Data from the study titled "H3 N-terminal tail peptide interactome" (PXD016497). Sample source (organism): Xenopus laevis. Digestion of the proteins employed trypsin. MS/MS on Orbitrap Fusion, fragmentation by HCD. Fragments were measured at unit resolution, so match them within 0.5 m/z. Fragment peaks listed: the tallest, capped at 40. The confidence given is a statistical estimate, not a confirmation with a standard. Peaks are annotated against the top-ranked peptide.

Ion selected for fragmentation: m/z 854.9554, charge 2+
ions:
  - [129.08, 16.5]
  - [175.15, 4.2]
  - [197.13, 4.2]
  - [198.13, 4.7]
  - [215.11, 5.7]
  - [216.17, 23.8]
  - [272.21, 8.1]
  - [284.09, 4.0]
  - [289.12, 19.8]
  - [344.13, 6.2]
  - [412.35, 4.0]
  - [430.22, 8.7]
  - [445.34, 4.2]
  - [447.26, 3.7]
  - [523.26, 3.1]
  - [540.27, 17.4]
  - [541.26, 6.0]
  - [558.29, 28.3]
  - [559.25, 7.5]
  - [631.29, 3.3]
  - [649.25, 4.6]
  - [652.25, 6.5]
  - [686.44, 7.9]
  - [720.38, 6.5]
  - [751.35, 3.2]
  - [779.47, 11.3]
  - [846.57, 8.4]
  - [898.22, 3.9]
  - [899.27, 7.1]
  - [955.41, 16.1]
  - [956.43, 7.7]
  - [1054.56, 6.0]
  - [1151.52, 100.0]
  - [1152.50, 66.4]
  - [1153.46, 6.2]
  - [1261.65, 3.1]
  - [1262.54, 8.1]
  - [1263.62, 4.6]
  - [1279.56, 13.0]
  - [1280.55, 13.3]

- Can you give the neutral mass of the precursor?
  1707.896 Da, obtained as 2 × (m/z − 1.00728).

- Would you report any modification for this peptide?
  The answer is no.

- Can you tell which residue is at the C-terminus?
  R (arginine).

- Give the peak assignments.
  y10 (1151.52), y10 iso1 (1152.50), b5 (558.29), y2 (289.12), b5-H2O (540.27), y8 (955.41), y11 (1279.56), b4 (430.22), y2-NH3 (272.21), y11-NH3 (1262.54), y8 iso1 (956.43), b5 iso1 (559.25), y5 (652.25), y9 (1054.56), b2 (215.11), y11-NH3 iso1 (1263.62), y1 (175.15), b2-H2O (197.13), b3-H2O (284.09), b4-H2O (412.35), y11-H2O++ (631.29), y6 (751.35), y11-H2O (1261.65)

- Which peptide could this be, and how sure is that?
  LTSKQPVGFVTFDNR
Confidence: 0.99

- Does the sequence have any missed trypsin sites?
  1 found, after K4.

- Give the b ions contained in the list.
  b2, b4 and b5.

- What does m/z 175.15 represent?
  For m/z 175.15, the assignment is y1: the last residue (R), charge 1+.

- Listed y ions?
  y1, y2, y5, y6, y8, y9, y10 and y11.